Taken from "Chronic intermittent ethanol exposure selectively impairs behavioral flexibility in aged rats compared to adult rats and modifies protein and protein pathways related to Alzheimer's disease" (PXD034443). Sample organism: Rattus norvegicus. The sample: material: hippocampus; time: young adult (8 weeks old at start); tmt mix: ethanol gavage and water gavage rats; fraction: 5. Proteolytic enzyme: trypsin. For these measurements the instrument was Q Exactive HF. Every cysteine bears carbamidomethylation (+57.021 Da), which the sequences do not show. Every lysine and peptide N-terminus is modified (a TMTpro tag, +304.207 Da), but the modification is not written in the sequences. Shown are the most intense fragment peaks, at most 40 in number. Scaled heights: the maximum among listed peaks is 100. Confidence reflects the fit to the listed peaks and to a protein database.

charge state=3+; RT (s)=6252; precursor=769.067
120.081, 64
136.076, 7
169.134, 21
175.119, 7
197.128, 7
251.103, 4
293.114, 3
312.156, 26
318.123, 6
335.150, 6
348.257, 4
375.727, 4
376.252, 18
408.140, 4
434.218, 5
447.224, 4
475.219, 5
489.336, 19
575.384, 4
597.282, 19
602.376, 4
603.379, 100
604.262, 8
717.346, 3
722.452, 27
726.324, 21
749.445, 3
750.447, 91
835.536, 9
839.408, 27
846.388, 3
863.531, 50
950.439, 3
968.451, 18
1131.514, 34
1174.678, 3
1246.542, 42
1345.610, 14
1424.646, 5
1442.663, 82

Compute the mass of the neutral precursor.
2304.179 Da [(m/z − 1.00728) × 3].

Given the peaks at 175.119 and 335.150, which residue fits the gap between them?
Gap of 160.031 observed, consistent with residue mass 160.031 for cysteine (C) with carbamidomethylation.

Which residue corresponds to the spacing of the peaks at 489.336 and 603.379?
That is a gap of 114.043, so it matches asparagine (N) (residue mass 114.043).

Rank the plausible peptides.
* AINFLPVDYEIEYVCR | almost certain

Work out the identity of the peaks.
imm F	120.081
imm Y	136.076
internal PV-CO	169.134
y(1)	175.119
internal PV	197.128
internal YE	293.114
internal PVD	312.156
y(2)-NH3	318.123
y(2)	335.150
a(1)	348.257
b(1)	376.252
internal DYE	408.140
y(3)	434.218
internal PVDY	475.219
b(2)	489.336
a(3)	575.384
y(4)	597.282
b(3)	603.379
internal PVDYE	604.262
internal PVDYEI	717.346
a(4)	722.452
y(5)	726.324
b(4)	750.447
a(5)	835.536
y(6)	839.408
b(5)	863.531
y(7)-H2O	950.439
y(7)	968.451
y(8)	1131.514
b(8)	1174.678
y(9)	1246.542
y(10)	1345.610
y(11)-H2O	1424.646
y(11)	1442.663

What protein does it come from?
Gamma-aminobutyric acid type B receptor subunit 1 (Gabbr1, Q9Z0U4), residues 52 to 67; it is shared, with other genes numbering 1.

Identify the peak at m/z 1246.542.
The ion y(9) gives the peak at m/z 1246.542; it corresponds to the last 9 residues (DYEIEYVCR), charge 1+.